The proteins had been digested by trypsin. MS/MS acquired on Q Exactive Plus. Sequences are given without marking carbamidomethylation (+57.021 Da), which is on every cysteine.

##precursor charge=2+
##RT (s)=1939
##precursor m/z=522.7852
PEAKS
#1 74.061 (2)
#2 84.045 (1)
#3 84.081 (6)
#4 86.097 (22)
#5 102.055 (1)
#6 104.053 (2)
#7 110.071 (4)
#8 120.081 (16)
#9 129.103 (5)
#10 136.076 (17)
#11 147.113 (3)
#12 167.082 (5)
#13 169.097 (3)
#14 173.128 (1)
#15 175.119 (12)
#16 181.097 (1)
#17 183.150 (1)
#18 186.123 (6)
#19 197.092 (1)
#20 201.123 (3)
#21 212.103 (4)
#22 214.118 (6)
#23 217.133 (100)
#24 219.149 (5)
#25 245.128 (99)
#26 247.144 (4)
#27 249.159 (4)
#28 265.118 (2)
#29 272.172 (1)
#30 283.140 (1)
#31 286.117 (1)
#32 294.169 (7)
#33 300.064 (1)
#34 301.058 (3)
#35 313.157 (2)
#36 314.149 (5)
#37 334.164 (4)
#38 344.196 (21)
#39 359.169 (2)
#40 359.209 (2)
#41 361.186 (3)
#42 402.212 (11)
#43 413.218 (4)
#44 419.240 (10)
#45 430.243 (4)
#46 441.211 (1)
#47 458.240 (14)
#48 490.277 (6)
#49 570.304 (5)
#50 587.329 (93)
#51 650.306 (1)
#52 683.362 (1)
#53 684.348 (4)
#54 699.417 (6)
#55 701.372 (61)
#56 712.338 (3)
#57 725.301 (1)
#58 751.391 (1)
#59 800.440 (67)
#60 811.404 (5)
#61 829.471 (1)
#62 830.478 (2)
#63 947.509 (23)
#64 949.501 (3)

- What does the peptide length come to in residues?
  The peptide has 9 residues.

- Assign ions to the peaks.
  175.119 [y1 +R], 419.240 [y3 +PF], 490.277 [y4 +A], 587.329 [y5 +P], 294.169 [y5++], 701.372 [y6 +N], 800.440 [y7 +V], 947.509 [y8 +F], 245.128 [b2 +PF], 344.196 [b3 +V], 458.240 [b4 +N], 402.212 [y3-NH3], 570.304 [y5-NH3], 684.348 [y6-NH3], 441.211 [b4-NH3], 217.133 [a2], 430.243 [a4], 169.097 [int. PA], 186.123 [int. VN-CO], 212.103 [int. NP], 214.118 [int. VN], 219.149 [int. FV-CO], 247.144 [int. FV], 283.140 [int. NPA], 361.186 [int. FVN], 413.218 [int. PAPF], 120.081 [imm F]

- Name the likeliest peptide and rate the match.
  PFVNPAPFR, probability 99%

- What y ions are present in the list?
  y1, y3, y4, y5, y6, y7 and y8.

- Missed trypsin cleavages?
  No.